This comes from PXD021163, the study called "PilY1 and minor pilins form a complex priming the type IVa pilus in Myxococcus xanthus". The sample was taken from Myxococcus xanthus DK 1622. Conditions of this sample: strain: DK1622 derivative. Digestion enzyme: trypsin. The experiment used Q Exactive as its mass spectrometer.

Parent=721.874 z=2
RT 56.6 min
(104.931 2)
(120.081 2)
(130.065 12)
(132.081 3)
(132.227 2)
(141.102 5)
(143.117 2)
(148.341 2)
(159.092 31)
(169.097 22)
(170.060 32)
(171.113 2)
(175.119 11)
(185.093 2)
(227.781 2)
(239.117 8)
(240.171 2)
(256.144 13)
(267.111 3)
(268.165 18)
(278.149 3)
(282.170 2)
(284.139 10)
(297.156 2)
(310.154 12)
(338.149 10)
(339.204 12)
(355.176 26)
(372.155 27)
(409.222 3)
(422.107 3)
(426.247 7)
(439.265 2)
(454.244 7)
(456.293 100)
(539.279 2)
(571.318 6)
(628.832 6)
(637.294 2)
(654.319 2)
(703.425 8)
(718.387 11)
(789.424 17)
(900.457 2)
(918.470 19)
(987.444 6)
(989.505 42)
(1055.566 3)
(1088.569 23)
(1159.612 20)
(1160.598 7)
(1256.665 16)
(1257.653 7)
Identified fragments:
m/z 175.119: y1 +R
m/z 456.293: y4 +PAL
m/z 571.318: y5 +D
m/z 718.387: y6 +F
m/z 789.424: y7 +A
m/z 918.470: y8 +E
m/z 989.505: y9 +A
m/z 1088.569: y10 +V
m/z 1159.612: y11 +A
m/z 1256.665: y12 +P
m/z 628.832: y12^2+
m/z 284.139: b2 +WP
m/z 355.176: b3 +A
m/z 454.244: b4 +V
m/z 654.319: b6 +AE
m/z 987.444: b9 +AFD
m/z 439.265: y4-NH3
m/z 900.457: y8-H2O
m/z 256.144: a2
m/z 426.247: a4
m/z 141.102: int(PA-CO)
m/z 143.117: int(AV-CO)
m/z 169.097: int(PA)
m/z 171.113: int(AV)
m/z 268.165: int(PAV)
m/z 339.204: int(PAVA)
m/z 539.279: int(PAVAEA)
m/z 120.081: immonium F
m/z 159.092: immonium W
Proposed peptides:
- WPAVAEAFDPALR | near certain, 99%
Modified residues: none | Elemental formula: C68H99N17O18 | Share of listed intensity explained: 74% | Bond coverage: 10 of 12 | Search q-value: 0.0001 | Protein: Phytase (MXAN_5326, Q1D1J7) | Protein positions: 334-346 | Stretches of unproven order: P10-L12